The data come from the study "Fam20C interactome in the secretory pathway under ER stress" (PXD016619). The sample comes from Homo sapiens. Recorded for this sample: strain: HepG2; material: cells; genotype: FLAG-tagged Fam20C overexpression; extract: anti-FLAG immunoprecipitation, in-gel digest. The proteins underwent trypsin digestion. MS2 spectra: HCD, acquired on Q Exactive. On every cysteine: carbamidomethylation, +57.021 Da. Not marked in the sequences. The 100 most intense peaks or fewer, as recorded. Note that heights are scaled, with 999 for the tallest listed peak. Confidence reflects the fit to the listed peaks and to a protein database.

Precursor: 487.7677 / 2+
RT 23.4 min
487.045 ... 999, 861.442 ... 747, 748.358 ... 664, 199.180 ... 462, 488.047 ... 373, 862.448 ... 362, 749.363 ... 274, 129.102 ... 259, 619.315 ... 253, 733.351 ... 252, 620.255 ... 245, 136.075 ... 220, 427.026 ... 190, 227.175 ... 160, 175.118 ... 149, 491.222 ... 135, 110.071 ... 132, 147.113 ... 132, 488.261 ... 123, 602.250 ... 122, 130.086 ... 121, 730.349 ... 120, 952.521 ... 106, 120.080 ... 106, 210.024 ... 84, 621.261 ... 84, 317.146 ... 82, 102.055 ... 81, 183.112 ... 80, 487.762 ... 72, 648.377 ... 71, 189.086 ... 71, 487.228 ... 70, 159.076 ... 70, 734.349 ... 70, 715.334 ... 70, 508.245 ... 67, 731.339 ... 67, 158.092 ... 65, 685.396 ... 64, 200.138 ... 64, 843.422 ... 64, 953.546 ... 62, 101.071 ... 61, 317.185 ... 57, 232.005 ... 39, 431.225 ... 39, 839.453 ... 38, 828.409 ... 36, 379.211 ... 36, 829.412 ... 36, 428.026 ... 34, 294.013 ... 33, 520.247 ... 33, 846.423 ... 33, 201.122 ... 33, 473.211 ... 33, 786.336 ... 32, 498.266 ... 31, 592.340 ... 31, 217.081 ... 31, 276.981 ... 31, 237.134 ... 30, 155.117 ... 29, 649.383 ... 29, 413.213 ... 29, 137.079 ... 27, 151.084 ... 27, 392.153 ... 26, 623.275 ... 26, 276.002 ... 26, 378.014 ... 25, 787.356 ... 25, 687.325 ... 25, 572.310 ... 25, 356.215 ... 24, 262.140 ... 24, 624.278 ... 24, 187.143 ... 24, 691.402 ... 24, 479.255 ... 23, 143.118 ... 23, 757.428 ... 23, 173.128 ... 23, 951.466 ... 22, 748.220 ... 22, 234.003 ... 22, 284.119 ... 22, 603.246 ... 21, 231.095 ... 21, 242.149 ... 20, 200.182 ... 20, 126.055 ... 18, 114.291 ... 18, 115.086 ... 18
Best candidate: ILEVHVDK and a sodium ion in place of a proton (+21.982 Da), position not fixed by the fragments - very likely
Source protein: DnaJ homolog subfamily A member 2 (DNAJA2, O60884)
Location: 216-223
Protein's organism: Homo sapiens
Precursor neutral mass: 973.521 Da
Marked peaks:
y7 861.442
y6 748.358
a2 199.180
y7 isotope 862.448
y6 isotope 749.363
y1-H2O 129.102
y5 619.315
b2 227.175
imm. H 110.071
y1 147.113
y1-NH3 130.086
y6-H2O 730.349
imm. E 102.055
prec^2+ 487.762
y6-NH3 731.339
y7-H2O 843.422
y7^2+ 431.225
b7 828.409
b7 isotope 829.412
y4 520.247
int VHVD[Cation:Na] 473.211
b5 592.340
int VH 237.134
b3 356.215
b6 691.402
prec-NH3^2+ 479.255
y2 284.119
a2 isotope 200.182